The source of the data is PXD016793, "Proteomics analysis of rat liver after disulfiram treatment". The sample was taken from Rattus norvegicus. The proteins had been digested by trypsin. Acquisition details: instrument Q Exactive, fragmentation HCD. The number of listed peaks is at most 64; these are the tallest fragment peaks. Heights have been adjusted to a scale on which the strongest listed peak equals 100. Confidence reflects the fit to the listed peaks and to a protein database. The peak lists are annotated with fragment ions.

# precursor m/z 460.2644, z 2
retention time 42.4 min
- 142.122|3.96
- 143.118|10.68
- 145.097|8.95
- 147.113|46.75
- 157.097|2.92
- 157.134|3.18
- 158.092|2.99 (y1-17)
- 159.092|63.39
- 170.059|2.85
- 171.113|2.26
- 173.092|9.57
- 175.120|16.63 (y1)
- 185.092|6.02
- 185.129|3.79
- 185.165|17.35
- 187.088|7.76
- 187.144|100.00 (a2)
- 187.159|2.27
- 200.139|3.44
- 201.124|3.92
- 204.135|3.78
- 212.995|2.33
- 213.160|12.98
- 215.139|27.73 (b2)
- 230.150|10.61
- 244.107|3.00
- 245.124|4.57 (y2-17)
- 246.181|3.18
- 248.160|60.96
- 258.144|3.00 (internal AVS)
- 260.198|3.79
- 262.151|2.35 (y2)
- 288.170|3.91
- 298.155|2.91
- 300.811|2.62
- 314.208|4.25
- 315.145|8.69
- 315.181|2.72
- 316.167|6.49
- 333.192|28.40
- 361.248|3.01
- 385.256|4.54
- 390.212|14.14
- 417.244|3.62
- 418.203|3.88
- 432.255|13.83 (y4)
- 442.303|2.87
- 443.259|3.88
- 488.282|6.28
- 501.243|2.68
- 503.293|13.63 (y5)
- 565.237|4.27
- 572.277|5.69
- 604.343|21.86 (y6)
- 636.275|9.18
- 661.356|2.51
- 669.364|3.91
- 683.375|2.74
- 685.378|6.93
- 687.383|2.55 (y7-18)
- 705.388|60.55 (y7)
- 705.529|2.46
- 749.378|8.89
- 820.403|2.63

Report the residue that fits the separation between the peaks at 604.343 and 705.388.
Observed 101.045, residue mass 101.048, matched to threonine (T).

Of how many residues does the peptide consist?
Length: 9 residues.

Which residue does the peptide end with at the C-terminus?
Residue: arginine (R).

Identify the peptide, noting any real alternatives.
TLTTAAVSR, 0.95
Likely co-fragmented peptide: TALAM[Oxidation]GADR (2+), giving b2 173.09, y4 418.20, y5 565.24, y6 636.28, y8 820.40